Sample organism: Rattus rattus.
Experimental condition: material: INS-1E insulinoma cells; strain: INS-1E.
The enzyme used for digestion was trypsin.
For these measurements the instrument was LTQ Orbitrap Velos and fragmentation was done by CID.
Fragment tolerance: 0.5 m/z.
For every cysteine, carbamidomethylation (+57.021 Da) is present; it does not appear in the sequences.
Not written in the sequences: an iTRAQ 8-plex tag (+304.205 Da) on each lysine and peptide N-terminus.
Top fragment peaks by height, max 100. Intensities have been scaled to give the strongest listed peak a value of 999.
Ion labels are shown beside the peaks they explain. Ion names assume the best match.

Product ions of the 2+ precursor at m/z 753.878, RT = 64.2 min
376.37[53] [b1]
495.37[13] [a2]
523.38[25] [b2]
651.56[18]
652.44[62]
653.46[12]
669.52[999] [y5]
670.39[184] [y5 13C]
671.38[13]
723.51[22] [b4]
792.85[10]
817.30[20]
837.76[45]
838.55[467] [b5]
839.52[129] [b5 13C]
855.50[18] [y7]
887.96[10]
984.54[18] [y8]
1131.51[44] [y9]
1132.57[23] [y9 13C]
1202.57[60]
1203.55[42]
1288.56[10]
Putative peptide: AFEADPFYSR [secure]
Modifications: only the fixed ones; Elemental formula: C63[13C]7H99N16[15N]O20; Matched intensity: 87%; Bond coverage: 5 of 9; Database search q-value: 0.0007; Order taken from the database: P6-R10